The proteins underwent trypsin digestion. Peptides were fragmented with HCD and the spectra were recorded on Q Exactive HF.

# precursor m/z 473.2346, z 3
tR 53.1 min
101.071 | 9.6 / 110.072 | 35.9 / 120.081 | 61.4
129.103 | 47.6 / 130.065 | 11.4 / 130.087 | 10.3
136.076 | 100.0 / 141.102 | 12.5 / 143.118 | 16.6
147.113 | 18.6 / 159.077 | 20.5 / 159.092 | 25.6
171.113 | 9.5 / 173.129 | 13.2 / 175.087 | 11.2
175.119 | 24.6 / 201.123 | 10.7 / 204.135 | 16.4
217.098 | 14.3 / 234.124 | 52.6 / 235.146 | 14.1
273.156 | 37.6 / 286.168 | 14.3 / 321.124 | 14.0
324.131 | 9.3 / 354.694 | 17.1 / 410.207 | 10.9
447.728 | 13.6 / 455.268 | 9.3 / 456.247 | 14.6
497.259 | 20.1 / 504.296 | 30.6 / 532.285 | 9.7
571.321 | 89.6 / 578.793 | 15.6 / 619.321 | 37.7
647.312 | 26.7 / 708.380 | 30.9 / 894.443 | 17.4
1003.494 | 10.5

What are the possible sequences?
NFYVE[+57.0215]HPEVAR [0.90]

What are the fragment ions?
175.119 y1, 571.321 y5, 286.168 y5 2+, 708.380 y6, 354.694 y6 2+, 894.443 y7, 447.728 y7 2+, 497.259 y8 2+, 578.793 y9 2+, 234.124 a2, 143.118 int(VA-CO), 171.113 int(VA), 324.131 int(E[+57.0215]H), 410.207 int(FYV), 110.072 Imm-H, 120.081 Imm-F, 136.076 Imm-Y

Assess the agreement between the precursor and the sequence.
theoretical_mz=473.2335; error=+2.4 ppm.

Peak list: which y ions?
y1, y5, y6, y7, y8 and y9.

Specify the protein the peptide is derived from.
Probable ATP-dependent RNA helicase DDX17 (DDX17, Q92841), residues 133 to 143.